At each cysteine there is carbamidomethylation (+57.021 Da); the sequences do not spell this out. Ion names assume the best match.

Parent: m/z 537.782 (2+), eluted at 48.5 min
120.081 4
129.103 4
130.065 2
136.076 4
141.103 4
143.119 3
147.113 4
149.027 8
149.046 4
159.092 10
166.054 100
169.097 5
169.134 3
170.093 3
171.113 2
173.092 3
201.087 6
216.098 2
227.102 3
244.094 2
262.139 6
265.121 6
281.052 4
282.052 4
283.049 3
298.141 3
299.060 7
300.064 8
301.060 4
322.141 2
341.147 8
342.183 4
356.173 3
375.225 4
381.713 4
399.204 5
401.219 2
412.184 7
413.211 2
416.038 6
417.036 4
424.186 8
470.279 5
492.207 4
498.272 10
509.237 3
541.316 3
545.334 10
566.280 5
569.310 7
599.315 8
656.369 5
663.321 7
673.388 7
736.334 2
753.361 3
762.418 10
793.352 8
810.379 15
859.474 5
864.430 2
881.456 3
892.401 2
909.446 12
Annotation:
y1 +K 147.113
y2 +D 262.139
y3 +I 375.225
y5 +GI 545.334
y6 +Q 673.388
y7 +W 859.474
b3 +GGT 216.098
y1-H2O 129.103
y6-NH3 656.369
W immonium 159.092
Best hit: GGTWQGIIDK (confidence 90%)
Molecular formula: C48H75N13O15
Explained intensity: 14%
Backbone bonds with an ion: 6 of 9
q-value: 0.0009
Cleavage: one end was not made by the enzyme
Order not fixed by the main ion series: G1-T3, G6-I7

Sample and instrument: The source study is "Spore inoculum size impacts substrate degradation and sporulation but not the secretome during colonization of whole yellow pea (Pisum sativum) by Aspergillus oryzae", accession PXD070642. The study covers Lathyrus oleraceus and Aspergillus oryzae RIB40. Sample details: material: aqueous extract of colonized pea; time: 7 days; medium: whole yellow pea (solid-state fermentation). Digestion: trypsin. Spectra from Orbitrap Exploris 480.